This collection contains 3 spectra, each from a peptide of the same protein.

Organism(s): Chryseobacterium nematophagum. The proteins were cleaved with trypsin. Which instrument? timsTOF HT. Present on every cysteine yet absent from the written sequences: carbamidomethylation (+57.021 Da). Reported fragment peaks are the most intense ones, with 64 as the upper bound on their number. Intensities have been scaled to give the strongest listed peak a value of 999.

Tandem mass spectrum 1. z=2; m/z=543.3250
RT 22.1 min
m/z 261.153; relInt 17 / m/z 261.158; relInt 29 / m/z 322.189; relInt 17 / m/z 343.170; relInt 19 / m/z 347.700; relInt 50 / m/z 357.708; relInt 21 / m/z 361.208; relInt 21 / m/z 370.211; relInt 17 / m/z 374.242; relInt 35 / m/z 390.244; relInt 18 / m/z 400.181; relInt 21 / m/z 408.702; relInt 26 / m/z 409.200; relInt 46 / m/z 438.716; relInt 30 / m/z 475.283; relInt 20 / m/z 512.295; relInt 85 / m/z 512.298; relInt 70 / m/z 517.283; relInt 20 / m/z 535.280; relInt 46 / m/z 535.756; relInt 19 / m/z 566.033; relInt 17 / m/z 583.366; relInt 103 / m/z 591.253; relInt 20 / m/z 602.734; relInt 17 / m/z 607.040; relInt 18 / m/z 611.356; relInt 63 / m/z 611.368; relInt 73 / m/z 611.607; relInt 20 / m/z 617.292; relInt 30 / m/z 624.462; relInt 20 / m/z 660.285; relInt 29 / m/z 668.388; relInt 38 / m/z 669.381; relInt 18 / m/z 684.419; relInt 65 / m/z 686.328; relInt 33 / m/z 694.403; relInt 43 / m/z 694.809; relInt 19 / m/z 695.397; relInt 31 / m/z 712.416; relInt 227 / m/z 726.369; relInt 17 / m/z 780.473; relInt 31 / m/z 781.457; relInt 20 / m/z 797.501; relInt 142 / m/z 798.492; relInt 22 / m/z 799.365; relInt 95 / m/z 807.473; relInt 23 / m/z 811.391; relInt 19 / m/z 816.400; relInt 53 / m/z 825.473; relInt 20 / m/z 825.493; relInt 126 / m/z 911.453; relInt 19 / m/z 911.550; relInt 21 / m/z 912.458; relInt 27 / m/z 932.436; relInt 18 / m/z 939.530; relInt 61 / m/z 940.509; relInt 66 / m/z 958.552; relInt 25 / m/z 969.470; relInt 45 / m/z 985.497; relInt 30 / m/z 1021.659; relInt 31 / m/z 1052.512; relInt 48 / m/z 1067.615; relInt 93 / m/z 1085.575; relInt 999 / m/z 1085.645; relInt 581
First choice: RALGNVTINK [strong]
Interpreted peaks: y2+ 261.158, b7-H2O++ 347.700, y3+ 374.242, y4+ 475.283, b5+ 512.295, a6+ 583.366, b6+ 611.368, a7+ 684.419, b7-H2O+ 694.403, b7-NH3+ 695.397, b7+ 712.416, a8+ 797.501, b8-H2O+ 807.473, b8+ 825.493, a9+ 911.550, b9+ 939.530, precursor+ 1085.645

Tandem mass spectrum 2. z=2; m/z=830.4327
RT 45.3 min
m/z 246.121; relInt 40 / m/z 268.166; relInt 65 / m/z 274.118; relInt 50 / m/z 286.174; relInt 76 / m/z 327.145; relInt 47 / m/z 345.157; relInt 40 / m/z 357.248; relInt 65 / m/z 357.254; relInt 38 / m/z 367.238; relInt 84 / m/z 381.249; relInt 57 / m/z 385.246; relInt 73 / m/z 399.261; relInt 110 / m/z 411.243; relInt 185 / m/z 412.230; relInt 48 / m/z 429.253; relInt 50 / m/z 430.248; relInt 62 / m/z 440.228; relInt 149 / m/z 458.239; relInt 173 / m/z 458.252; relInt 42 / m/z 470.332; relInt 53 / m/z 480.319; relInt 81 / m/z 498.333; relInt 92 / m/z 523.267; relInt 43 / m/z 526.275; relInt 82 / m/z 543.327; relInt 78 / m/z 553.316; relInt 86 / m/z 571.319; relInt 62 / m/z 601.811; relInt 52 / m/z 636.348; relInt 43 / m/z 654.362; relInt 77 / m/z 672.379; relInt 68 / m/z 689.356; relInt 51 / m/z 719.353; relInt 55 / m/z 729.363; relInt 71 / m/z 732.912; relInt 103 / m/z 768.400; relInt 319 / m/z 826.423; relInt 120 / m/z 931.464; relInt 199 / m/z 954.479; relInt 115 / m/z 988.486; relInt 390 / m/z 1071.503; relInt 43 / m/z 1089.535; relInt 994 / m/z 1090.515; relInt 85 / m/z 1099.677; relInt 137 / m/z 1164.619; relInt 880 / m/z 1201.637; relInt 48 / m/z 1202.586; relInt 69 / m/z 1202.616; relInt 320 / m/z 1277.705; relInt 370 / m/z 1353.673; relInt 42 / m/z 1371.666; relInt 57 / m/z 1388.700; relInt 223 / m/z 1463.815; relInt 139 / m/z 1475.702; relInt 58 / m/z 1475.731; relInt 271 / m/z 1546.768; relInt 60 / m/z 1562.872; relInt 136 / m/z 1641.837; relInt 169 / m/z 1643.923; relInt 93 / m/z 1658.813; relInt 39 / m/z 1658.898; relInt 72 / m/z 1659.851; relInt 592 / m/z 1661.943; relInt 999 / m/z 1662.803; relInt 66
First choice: LASWLTGYEIDVHR [very strong]
Interpreted peaks: SW internal 274.118, ASW-H2O internal 327.145, ASW internal 345.157, y3+ 411.243, a4+ 430.248, b4-H2O+ 440.228, b4+ 458.239, y4+ 526.275, a5+ 543.327, b5-H2O+ 553.316, b5+ 571.319, y10++ 601.811, b6-H2O+ 654.362, b6+ 672.379, y12-H2O++ 729.363, y6+ 768.400, y7+ 931.464, y8+ 988.486, y9+ 1089.535, y10+ 1202.616, y11-NH3+ 1371.666, y11+ 1388.700, y12+ 1475.731, y13+ 1546.768, precursor+ 1659.851

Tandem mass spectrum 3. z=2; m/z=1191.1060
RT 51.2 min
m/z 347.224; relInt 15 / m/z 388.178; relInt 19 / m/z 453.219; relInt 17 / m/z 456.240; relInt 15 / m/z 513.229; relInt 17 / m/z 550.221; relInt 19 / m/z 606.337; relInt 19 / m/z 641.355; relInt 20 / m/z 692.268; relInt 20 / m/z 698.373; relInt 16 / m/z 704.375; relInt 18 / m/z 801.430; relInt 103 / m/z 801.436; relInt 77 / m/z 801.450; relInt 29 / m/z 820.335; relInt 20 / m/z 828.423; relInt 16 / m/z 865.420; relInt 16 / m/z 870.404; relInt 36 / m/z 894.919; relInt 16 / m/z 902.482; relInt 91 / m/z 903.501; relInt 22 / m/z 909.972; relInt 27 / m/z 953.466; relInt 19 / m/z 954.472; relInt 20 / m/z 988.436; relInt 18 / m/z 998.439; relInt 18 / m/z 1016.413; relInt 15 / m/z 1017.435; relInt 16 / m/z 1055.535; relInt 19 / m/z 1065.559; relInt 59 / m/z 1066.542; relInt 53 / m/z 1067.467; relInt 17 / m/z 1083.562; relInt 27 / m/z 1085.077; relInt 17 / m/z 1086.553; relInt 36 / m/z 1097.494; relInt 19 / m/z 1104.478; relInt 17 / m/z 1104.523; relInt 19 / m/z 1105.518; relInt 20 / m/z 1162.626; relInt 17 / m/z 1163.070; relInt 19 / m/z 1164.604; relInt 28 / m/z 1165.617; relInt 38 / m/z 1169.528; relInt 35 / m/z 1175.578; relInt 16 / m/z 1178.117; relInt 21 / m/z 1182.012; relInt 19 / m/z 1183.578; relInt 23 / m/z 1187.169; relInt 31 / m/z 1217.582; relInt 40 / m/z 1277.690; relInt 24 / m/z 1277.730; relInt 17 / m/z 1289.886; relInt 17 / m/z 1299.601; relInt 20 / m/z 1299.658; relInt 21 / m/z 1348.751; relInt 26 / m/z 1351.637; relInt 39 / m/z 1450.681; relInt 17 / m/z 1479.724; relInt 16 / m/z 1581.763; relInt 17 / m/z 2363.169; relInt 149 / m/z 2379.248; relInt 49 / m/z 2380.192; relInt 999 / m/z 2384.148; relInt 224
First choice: IDINENGNYALVYTPVEEISK [very strong]
Interpreted peaks: y3+ 347.224, b4+ 456.240, y6+ 704.375, y7+ 801.436, b8+ 870.404, y8+ 902.482, y17-H2O++ 954.472, b9-NH3+ 1016.413, y9+ 1065.559, b10+ 1104.478, y10+ 1164.604, b11+ 1217.582, y11+ 1277.690, b12-NH3+ 1299.601, y12+ 1348.751, b13+ 1479.724

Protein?
Transcription termination/antitermination protein NusA (nusA, A0A3M7LHM1).

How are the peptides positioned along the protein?
RALGNVTINK (289-298), IDINENGNYALVYTPVEEISK (299-319), LASWLTGYEIDVHR (330-343).

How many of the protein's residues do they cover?
45 of 411 residues covered (11%).